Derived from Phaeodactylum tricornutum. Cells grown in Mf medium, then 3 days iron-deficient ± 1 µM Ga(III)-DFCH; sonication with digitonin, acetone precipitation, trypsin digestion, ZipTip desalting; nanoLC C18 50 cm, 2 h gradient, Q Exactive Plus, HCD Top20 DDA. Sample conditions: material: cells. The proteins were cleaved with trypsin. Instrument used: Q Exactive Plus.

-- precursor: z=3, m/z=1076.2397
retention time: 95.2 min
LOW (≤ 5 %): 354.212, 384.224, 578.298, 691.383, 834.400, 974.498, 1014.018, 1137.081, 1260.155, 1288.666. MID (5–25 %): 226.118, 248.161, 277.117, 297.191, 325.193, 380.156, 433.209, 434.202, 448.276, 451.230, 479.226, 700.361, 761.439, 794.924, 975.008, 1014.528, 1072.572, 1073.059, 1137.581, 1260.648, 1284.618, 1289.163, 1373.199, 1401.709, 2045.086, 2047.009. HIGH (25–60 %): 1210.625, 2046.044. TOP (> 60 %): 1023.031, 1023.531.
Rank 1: IVVNGPAGVFEVPPFDEGTRGLVDAIESLTK - 90%
Chemical formula: C146H232N36O46
Monoisotopic mass: 3225.6921 Da
Precursor mass error: +1.6 ppm
Share of listed intensity explained: 64%
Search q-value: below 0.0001
Protein: Phosphoglycerate kinase (PTTT1_LOCUS21198, A0A8J9S5R0)
Location: 352-382
Precursor neutral mass: 3225.697 Da
Residues the ladder does not order: I1-A7, P14-D16, E17-D24, A25-E27, S28-L29, T30-K31
Fragment annotation: 226.12 (internal GPA), 248.16 (y2), 433.21 (internal GVFE), 448.28 (y4), 691.38 (b8-17), 761.44 (y7), 794.92 (y15^2+), 974.50 (y18^2+), 975.01 (y18^2+ iso1), 1014.02 (y19-18^2+), 1014.53 (y19-17^2+), 1023.03 (y19^2+), 1023.53 (y19^2+ iso1), 1072.57 (y20^2+), 1137.08 (y21^2+), 1210.63 (y22^2+), 1260.16 (y23^2+), 1260.65 (b25-17^2+), 1288.67 (y24^2+), 1289.16 (y24^2+ iso1), 2045.09 (y19)